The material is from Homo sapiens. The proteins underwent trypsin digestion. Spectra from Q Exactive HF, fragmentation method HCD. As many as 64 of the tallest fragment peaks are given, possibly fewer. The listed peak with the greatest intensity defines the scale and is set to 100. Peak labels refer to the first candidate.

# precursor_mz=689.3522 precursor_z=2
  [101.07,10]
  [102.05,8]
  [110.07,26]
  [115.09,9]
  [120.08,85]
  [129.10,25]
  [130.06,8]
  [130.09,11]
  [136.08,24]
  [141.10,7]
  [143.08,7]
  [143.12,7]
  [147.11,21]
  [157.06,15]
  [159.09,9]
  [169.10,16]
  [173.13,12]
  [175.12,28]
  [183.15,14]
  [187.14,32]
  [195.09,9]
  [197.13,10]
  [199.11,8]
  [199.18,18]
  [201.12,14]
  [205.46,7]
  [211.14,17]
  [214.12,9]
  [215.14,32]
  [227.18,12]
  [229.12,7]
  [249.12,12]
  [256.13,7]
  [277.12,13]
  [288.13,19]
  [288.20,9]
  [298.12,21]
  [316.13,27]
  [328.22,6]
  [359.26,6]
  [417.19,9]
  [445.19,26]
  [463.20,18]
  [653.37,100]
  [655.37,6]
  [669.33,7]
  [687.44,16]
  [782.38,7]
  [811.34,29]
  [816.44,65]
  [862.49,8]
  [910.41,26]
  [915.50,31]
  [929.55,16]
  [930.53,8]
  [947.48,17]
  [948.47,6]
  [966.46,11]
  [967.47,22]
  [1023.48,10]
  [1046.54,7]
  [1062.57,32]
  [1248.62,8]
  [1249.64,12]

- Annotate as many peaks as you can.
  653.37 = y6, 120.08 = imm(F), 816.44 = y7, 1062.57 = y9, 915.50 = y8, 175.12 = y1, 316.13 = b2, 445.19 = b3-H2O, 136.08 = imm(Y), 298.12 = b2-H2O, 288.13 = a2, 463.20 = b3, 211.14 = internal PL, 183.15 = internal PL-CO, 159.09 = imm(W), 288.20 = y2, 102.05 = a1

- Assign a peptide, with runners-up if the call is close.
  EWFVYPGNPLR - 0.99

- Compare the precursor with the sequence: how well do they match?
  m/z calculated: 689.3511. Resulting error: +1.5 ppm.

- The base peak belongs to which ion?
  m/z 653.37 is identified as y6, representing the last 6 residues (PGNPLR), charge 1+.

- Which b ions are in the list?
  b2 and b3.

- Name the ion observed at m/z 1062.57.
  The ion observed at m/z 1062.57 is y9. It represents the last 9 residues (FVYPGNPLR), charge 1+.